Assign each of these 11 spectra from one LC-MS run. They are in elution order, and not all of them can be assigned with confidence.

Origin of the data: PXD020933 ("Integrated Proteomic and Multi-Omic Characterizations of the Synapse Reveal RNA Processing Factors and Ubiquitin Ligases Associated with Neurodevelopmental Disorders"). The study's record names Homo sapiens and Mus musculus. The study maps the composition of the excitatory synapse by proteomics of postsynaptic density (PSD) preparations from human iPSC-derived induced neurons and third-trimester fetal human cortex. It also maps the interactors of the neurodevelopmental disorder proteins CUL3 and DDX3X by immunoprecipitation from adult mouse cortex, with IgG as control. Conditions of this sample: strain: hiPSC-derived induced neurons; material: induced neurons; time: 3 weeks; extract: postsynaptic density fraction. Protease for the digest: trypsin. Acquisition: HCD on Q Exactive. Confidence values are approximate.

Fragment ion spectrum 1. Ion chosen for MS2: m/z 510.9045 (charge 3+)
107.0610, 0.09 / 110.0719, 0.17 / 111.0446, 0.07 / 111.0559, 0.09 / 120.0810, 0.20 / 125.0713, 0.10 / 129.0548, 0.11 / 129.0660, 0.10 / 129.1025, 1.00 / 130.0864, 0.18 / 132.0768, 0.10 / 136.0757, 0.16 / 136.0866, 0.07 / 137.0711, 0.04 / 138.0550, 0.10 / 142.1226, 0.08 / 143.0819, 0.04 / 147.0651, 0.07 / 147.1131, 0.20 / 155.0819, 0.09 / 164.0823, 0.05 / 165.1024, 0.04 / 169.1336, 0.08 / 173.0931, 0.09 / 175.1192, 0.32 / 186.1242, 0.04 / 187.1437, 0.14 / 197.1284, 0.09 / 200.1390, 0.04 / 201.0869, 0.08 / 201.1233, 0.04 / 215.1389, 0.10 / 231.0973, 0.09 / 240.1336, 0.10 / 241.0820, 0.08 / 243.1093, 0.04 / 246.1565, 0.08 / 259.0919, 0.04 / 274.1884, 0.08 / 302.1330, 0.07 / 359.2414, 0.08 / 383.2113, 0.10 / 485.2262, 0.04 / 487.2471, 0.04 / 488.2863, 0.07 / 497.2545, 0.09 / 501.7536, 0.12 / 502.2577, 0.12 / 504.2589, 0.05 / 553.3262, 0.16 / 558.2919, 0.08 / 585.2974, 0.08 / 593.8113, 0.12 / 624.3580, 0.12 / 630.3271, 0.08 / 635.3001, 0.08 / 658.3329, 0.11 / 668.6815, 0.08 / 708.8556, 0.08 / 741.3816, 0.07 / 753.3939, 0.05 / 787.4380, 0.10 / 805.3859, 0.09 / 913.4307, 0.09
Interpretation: NQQVM[Oxidation]C[Carbamidomethyl]EAGLHAR picked at isotope +1 99%
Annotation: y1+ +R at 175.1192; y2+ +A at 246.1565; y3+ +H at 383.2113; y5+ +GL at 553.3262; y6+ +A at 624.3580; y7+ +E at 753.3939; y8+ +C[Carbamidomethyl] at 913.4307; b2+ +NQ at 243.1093; y11-H2O++ at 635.3001; H immonium at 110.0719

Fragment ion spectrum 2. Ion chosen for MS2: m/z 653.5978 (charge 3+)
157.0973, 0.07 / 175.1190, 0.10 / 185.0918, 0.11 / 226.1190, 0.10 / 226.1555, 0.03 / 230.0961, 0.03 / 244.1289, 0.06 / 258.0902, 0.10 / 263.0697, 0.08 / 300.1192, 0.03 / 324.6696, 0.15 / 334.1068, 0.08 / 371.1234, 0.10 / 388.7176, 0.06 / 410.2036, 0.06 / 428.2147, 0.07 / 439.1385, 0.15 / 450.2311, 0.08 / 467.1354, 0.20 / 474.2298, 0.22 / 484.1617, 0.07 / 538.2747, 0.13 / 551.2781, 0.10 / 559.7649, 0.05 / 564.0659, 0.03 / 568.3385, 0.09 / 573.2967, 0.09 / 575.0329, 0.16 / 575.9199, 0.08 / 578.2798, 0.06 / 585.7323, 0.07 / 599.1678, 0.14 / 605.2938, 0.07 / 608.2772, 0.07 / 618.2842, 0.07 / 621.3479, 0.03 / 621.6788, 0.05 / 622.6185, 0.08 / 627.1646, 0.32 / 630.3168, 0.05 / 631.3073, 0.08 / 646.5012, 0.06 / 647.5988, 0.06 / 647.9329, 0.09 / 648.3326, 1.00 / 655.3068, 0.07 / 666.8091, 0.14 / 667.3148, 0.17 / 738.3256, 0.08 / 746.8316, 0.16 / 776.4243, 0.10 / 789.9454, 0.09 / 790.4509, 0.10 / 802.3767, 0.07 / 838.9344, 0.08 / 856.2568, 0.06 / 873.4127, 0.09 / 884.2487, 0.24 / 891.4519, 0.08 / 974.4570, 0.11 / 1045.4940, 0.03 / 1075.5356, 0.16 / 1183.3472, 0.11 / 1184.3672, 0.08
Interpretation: C[Pyro-carbamidomethyl]EGHC[Carbamidomethyl]PC[Carbamidomethyl]PSDKPTSTSR 70%; alternatively another sequence or form 30%
Annotation: y1+ +R at 175.1190; y4+ +STS at 450.2311; y5+ +T at 551.2781; y6+ +P at 648.3326; y6++ at 324.6696; y7+ +K at 776.4243; y7++ at 388.7176; y8+ +D at 891.4519; y10+ +PS at 1075.5356; y10++ at 538.2747; y11++ +C[Carbamidomethyl] at 618.2842; y12++ +P at 666.8091; y13++ +C[Carbamidomethyl] at 746.8316; b4+ at 467.1354; b5+ +C[Carbamidomethyl] at 627.1646; b7+ +PC[Carbamidomethyl] at 884.2487; b10+ +PSD at 1183.3472; y6-H2O+ at 630.3168; y6-NH3+ at 631.3073; y13-NH3++ at 738.3256; a4+ at 439.1385; a5+ at 599.1678; a7+ at 856.2568; prec-H2O+++ at 647.5988; PS-CO internal at 157.0973; PS internal at 185.0918; KP internal at 226.1555; C[Carbamidomethyl]P-CO internal at 230.0961; DK internal at 244.1289; C[Carbamidomethyl]P internal at 258.0902; PSD internal at 300.1192; PSDK internal at 428.2147; EGHC[Carbamidomethyl] internal at 484.1617; prec-H2O+++ isotope at 647.9329; y12++ isotope at 667.3148

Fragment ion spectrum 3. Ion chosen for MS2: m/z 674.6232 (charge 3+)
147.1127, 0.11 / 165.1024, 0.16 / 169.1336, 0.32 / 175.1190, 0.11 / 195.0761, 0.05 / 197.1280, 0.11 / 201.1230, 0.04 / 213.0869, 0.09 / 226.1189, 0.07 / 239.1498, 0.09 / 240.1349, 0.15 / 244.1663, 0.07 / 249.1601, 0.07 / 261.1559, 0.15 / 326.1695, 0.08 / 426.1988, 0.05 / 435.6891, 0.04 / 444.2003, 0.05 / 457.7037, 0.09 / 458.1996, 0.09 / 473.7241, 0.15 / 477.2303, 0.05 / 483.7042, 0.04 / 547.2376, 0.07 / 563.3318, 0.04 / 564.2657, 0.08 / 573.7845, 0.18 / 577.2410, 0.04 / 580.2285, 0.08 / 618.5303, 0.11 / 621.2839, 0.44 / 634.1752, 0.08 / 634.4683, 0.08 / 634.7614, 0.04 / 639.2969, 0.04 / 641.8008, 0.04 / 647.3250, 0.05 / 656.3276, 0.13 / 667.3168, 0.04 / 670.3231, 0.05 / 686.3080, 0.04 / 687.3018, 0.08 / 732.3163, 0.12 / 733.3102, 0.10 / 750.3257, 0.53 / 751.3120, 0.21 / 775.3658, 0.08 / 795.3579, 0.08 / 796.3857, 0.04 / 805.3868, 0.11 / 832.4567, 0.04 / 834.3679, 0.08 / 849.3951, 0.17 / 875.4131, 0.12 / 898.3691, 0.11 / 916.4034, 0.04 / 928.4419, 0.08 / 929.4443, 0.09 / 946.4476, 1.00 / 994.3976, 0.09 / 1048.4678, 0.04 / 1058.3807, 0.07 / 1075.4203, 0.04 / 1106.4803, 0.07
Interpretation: QKFC[Carbamidomethyl]GM[Oxidation]FC[Carbamidomethyl]PVEGSSENK picked at isotope +1 98%
Annotation: y1+ +K at 147.1127; y2+ +N at 261.1559; y4+ +SE at 477.2303; y7+ +EGS at 750.3257; y8+ +V at 849.3951; y9+ +P at 946.4476; y9++ at 473.7241; y10+ +C[Carbamidomethyl] at 1106.4803; b4+ at 564.2657; b5+ +G at 621.2839; b7++ +M[Oxidation]F at 458.1996; b8+ +C[Carbamidomethyl] at 1075.4203; y7-H2O+ at 732.3163; y9-H2O+ at 928.4419; b2-H2O+ at 239.1498; b2-NH3+ at 240.1349; b4-NH3+ at 547.2376; b8-NH3+ at 1058.3807; PV-CO internal at 169.1336; PV internal at 197.1280; PVE internal at 326.1695; y9-H2O+ isotope at 929.4443

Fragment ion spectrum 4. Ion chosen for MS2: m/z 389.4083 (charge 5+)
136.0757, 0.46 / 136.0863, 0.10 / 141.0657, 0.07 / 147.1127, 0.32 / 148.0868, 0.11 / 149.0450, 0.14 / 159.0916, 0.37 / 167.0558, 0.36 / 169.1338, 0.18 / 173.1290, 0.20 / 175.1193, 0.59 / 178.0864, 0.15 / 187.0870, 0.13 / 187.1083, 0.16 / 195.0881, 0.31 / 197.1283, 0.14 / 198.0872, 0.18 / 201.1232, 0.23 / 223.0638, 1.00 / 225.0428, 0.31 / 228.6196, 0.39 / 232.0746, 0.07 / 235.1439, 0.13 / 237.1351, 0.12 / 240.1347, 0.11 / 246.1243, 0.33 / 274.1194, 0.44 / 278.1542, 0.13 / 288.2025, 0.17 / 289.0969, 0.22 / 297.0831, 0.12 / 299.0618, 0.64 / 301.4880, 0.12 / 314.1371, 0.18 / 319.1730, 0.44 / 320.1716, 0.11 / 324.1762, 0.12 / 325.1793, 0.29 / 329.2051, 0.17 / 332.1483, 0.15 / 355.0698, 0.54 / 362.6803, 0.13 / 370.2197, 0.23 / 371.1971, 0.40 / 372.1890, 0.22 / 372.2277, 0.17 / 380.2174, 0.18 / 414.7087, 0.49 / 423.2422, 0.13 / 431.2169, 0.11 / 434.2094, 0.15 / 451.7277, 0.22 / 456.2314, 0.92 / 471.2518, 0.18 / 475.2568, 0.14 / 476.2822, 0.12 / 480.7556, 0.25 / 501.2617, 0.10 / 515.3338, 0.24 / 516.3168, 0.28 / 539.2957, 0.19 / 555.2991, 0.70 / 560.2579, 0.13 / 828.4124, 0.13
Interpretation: GHHVEKVDVLSWVHGSR picked at isotope +1 99%
Annotation: y1+ +R at 175.1193; y3+ +GS at 319.1730; y4+ +H at 456.2314; y4++ at 228.6196; y5+ +V at 555.2991; y5++ at 278.1542; y6++ +W at 371.1971; y7+ +S at 828.4124; y7++ at 414.7087; y8++ +L at 471.2518; b2+ +GH at 195.0881; b3+ +H at 332.1483; b4+ +V at 431.2169; b5+ +E at 560.2579; b8++ +KVD at 451.7277; b8+++ at 301.4880; b9++ +V at 501.2617; y6-NH3++ at 362.6803; b3-H2O+ at 314.1371; W immonium at 159.0916

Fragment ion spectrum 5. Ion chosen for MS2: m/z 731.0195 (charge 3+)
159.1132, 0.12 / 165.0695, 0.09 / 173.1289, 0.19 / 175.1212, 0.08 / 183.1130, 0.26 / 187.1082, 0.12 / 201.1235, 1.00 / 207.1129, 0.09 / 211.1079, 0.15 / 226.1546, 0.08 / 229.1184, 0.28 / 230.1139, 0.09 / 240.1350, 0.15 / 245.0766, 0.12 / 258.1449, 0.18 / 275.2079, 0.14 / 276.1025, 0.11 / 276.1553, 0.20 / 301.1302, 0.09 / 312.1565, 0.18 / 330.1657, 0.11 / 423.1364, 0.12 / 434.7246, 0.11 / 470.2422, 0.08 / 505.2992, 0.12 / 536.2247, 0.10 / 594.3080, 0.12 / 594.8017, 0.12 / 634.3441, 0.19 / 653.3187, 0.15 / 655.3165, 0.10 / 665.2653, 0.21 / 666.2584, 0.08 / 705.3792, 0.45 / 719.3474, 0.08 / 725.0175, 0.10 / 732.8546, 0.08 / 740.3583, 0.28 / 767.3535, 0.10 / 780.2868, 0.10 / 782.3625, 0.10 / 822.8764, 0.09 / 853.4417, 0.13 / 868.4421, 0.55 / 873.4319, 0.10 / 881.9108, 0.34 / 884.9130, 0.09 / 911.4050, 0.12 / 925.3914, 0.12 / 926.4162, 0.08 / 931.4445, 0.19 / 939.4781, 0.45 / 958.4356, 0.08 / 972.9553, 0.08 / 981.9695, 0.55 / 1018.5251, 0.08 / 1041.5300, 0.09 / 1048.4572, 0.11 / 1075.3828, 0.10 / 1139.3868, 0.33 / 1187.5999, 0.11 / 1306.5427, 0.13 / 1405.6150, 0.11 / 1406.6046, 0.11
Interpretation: [Acetyl]-SVTVTQKVEEHEETFEEK 85%; alternatively another sequence or form 15%
Annotation: y2+ +EK at 276.1553; y5+ +TFE at 653.3187; y6+ +E at 782.3625; y7+ +E at 911.4050; y8+ +H at 1048.4572; y10+ +EE at 1306.5427; y11+ +V at 1405.6150; y12++ +K at 767.3535; y14++ +TQ at 881.9108; y15++ +V at 931.4445; y16++ +T at 981.9695; b2+ +[Acetyl]-SV at 229.1184; b3+ +T at 330.1657; y2-H2O+ at 258.1449; y13-NH3++ at 822.8764; y16-H2O++ at 972.9553; b2-H2O+ at 211.1079; b3-H2O+ at 312.1565; a2+ at 201.1235; prec-H2O+++ at 725.0175; TQ internal at 230.1139

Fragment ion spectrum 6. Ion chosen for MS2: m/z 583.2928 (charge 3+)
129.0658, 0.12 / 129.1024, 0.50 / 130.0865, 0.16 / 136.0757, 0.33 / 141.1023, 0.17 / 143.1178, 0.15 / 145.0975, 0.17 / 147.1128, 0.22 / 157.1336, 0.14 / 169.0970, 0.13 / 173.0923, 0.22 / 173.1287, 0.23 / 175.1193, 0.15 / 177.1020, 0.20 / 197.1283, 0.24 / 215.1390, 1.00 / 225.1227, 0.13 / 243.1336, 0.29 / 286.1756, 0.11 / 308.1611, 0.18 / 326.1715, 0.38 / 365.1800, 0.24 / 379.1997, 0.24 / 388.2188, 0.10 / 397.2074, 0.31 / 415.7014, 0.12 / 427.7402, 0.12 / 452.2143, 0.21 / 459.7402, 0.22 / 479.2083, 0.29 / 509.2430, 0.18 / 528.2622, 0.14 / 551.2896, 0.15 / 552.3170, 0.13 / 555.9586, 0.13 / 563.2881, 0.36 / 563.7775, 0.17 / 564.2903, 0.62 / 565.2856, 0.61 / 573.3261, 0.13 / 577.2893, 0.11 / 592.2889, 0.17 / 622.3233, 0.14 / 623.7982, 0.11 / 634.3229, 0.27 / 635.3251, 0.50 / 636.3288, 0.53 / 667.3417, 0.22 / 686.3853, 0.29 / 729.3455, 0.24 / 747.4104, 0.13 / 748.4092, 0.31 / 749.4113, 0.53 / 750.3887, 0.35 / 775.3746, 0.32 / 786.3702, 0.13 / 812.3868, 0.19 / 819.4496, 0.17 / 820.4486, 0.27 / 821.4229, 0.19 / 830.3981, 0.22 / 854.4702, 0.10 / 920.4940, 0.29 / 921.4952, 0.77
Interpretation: C[Pyro-carbamidomethyl]VVHIHTPAGAAVSAM[Oxidation]K 70%; alternatively another sequence or form 30%
Annotation: y1+ +K at 147.1128; y3+ +AM[Oxidation] at 365.1800; y4+ +S at 452.2143; y5+ +V at 551.2896; y6+ +A at 622.3233; y8+ +GA at 750.3887; y9+ +A at 821.4229; y10++ +P at 459.7402; y13++ +IHT at 635.3251; b4+ at 479.2083; b5+ +I at 592.2889; b6+ +H at 729.3455; b7+ +T at 830.3981; b7++ at 415.7014; b10++ +PAG at 528.2622; b11++ +A at 563.7775; y1-H2O+ at 129.1024; y1-NH3+ at 130.0865; y4-CH4SO+ at 388.2188; y8-CH4SO+ at 686.3853; y10-CH4SO+ at 854.4702; y10-CH4SO++ at 427.7402; b7-H2O+ at 812.3868; prec-H2O+++ at 577.2893

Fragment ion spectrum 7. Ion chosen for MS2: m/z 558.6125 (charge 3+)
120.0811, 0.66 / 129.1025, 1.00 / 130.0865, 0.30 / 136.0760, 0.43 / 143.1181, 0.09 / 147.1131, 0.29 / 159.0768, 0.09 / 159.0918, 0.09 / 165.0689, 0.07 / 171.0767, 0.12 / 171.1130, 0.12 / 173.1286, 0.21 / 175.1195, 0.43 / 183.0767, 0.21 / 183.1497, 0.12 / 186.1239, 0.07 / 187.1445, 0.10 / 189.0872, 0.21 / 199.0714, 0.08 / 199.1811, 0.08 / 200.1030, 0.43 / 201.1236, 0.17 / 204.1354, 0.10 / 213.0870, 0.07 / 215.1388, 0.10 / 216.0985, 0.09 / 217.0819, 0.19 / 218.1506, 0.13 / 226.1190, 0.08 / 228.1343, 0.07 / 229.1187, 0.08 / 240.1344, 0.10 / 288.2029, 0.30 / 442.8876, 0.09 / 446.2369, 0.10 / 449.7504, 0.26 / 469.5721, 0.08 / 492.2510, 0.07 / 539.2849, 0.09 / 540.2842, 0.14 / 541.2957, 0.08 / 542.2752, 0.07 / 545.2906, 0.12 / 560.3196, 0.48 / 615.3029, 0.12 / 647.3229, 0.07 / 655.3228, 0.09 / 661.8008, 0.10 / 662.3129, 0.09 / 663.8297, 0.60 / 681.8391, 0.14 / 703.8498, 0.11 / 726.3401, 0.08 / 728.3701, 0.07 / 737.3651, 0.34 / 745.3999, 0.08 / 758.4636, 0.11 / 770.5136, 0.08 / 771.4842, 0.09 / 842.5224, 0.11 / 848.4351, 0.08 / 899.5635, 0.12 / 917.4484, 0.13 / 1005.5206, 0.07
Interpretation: AQFPDSEPPRMELR picked at isotope +1 90%
Annotation: y1+ +R at 175.1195; y2+ +L at 288.2029; y7++ at 449.7504; y10++ +DSE at 615.3029; y11++ +P at 663.8297; y11+++ at 442.8876; y12++ +F at 737.3651; b2+ +AQ at 200.1030; y11-NH3++ at 655.3228; b2-NH3+ at 183.0767; F immonium at 120.0811

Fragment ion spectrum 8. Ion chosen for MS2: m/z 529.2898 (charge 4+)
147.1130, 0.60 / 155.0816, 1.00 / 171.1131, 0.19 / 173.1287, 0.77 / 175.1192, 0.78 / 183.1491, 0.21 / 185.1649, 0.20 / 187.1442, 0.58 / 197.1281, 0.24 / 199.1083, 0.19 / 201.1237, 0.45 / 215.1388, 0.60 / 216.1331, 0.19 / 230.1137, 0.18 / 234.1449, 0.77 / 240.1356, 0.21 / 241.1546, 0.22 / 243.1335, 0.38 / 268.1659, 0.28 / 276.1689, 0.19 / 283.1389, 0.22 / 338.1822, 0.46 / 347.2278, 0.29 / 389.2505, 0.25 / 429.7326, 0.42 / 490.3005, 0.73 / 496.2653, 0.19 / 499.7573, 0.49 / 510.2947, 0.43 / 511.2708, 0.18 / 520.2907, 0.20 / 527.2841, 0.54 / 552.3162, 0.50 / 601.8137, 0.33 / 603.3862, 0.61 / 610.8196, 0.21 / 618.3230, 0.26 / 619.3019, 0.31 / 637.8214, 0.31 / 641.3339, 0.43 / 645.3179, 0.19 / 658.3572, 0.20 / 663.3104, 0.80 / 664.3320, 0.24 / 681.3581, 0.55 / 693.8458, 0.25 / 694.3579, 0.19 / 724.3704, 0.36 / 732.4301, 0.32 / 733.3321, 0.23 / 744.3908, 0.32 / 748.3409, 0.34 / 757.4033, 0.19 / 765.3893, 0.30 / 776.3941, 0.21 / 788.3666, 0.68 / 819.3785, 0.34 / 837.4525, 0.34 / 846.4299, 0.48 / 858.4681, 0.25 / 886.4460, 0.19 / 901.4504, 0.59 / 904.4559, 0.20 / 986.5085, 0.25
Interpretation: IEKPVQEAHSTLVETLYR picked at isotope +1 90%
Annotation: y1+ +R at 175.1192; y2+ +Y at 338.1822; y4+ +TL at 552.3162; y5+ +E at 681.3581; b2+ +IE at 243.1335; b11++ at 610.8196; y5-NH3+ at 664.3320; y13-NH3++ at 765.3893; b11-H2O++ at 601.8137; b12-H2O++ at 658.3572; a2+ at 215.1388

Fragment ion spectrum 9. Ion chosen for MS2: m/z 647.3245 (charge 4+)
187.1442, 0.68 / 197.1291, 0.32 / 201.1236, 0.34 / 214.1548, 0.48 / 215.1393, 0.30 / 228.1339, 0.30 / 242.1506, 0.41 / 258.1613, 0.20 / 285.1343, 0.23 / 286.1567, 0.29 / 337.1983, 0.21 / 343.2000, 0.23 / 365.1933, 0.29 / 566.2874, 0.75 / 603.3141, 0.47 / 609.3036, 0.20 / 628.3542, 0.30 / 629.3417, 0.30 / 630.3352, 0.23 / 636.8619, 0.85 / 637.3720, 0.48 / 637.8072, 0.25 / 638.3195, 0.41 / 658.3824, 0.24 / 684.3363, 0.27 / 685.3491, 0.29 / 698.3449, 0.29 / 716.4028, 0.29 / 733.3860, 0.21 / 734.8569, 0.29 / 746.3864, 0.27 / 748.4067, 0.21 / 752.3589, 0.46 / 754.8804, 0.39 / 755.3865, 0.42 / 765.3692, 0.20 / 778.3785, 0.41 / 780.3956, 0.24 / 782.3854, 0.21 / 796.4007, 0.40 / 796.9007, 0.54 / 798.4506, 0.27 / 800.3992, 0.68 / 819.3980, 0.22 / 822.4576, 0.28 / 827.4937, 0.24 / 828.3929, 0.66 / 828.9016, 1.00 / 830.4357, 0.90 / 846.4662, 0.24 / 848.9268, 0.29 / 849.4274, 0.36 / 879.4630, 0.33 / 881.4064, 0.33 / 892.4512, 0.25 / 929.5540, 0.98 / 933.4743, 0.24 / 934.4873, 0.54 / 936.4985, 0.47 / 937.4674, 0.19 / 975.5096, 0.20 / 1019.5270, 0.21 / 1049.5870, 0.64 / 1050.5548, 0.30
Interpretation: KPTEFIGGVTSTSQSWVQKM[Oxidation]ETK picked at isotope +1 90%
Annotation: y6+ at 780.3956; y7+ +V at 879.4630; y11++ at 684.3363; y12++ +T at 734.8569; y13++ +S at 778.3785; y14++ +T at 828.9016; b5+ at 603.3141; b6+ +I at 716.4028; b8+ +GG at 830.4357; y14-CH4SO++ at 796.9007

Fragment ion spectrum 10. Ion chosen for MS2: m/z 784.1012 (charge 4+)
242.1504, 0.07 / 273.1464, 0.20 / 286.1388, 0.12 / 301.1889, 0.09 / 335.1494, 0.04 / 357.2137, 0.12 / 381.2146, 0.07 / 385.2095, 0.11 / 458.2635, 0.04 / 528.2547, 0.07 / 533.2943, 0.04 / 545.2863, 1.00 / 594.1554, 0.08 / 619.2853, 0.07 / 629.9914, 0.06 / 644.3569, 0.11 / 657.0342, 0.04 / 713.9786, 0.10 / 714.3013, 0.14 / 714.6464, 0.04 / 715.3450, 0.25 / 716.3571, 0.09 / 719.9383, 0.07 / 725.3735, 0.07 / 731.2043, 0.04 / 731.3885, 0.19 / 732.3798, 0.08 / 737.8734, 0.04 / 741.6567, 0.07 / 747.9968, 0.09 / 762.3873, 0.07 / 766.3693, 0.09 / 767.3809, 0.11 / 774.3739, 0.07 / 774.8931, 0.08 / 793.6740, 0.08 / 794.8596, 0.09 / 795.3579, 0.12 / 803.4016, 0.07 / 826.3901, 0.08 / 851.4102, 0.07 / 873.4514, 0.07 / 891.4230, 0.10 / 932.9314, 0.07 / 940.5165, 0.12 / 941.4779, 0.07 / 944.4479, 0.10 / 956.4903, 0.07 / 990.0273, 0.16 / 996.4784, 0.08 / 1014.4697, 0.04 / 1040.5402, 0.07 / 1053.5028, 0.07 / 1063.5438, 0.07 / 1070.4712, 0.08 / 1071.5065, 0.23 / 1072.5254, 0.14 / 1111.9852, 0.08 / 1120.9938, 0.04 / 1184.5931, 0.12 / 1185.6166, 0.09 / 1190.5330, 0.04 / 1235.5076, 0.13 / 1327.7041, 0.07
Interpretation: LGFC[Carbamidomethyl]QHHDDEVLHLYC[Carbamidomethyl]DTC[Carbamidomethyl]SVPIC[Carbamidomethyl]R picked at isotope +2 90%
Annotation: y2+ +C[Carbamidomethyl]R at 335.1494; y4+ +PI at 545.2863; y4++ at 273.1464; y5+ +V at 644.3569; y6+ +S at 731.3885; y7+ +C[Carbamidomethyl] at 891.4230; b13++ at 794.8596; b14++ +L at 851.4102; b15++ +Y at 932.9314; b17++ +C[Carbamidomethyl]D at 1070.4712; b17+++ at 713.9786; b18++ +T at 1120.9938; y4-NH3+ at 528.2547; b18-H2O++ at 1111.9852; b20-H2O++ at 1235.5076; b13++ isotope at 795.3579

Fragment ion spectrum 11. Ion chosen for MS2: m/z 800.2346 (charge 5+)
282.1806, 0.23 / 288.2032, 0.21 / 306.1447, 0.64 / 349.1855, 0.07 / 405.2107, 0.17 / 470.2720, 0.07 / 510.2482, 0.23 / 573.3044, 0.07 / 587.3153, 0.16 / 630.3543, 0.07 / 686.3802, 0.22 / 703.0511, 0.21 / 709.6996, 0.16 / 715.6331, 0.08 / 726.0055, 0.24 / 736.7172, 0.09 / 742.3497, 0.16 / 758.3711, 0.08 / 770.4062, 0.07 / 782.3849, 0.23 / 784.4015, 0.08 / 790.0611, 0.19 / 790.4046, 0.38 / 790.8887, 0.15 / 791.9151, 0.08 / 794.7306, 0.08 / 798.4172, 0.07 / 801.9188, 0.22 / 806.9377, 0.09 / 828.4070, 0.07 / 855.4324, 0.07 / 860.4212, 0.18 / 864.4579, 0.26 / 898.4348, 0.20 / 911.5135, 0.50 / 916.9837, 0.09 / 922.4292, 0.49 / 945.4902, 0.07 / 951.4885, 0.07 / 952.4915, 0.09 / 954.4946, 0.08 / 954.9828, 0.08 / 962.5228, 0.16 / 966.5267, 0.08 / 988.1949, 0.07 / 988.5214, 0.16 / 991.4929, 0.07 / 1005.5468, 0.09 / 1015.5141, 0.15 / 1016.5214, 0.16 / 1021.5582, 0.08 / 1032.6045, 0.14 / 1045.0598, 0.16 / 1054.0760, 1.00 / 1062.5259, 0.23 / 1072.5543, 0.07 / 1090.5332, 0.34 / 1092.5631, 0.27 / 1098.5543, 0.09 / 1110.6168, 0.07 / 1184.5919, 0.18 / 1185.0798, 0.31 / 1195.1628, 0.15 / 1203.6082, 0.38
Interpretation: SFAVPAIPPPGPPTYDPALPSTPLLSQQALNHHIHSVK picked at isotope +2 60%; alternatively another sequence or form 40%
Annotation: y4+ at 470.2720; y16++ at 911.5135; y18++ +ST at 1005.5468; y19++ +P at 1054.0760; y19+++ at 703.0511; y20++ +L at 1110.6168; b3+ +SFA at 306.1447; b4+ +V at 405.2107; b6+ +PA at 573.3044; b7+ +I at 686.3802; y8-NH3+ at 954.4946; y19-H2O++ at 1045.0598; PAI internal at 282.1806; PPPG internal at 349.1855